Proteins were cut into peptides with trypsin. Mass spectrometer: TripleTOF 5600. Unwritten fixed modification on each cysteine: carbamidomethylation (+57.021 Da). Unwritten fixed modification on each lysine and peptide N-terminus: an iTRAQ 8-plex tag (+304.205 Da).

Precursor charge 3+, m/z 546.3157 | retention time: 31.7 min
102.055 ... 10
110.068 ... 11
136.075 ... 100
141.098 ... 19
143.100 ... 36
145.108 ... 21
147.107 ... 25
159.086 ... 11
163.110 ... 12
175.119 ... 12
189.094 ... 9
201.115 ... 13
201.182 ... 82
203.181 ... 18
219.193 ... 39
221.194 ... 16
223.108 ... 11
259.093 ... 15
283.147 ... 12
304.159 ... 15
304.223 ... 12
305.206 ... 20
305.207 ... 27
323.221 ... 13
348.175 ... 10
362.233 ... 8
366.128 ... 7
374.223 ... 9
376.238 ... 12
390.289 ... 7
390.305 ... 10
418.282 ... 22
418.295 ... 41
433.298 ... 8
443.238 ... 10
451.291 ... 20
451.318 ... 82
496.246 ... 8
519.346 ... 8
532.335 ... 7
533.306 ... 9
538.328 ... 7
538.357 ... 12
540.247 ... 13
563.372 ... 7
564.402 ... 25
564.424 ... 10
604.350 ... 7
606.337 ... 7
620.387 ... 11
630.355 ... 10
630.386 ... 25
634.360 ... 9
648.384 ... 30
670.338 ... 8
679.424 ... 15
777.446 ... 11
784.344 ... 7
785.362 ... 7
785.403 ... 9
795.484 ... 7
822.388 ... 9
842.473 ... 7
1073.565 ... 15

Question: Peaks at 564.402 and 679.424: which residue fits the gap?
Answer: The residue mass of aspartate (D) is 115.027, which matches the gap of 115.022.

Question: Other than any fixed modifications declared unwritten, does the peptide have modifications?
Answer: No.

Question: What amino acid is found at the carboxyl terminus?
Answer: Lysine [K].

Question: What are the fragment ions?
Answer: 451.318: y1, 564.402: y2, 679.424: y3, 418.295: b1, 648.384: b3, 777.446: b4-H2O, 390.305: a1, 519.346: a2, 620.387: a3, 102.055: immonium E, 136.075: immonium Y

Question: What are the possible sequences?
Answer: {"IETFYDIK": 0.99}

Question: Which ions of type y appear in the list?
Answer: y1, y2 and y3.

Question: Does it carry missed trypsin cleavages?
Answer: The peptide contains none.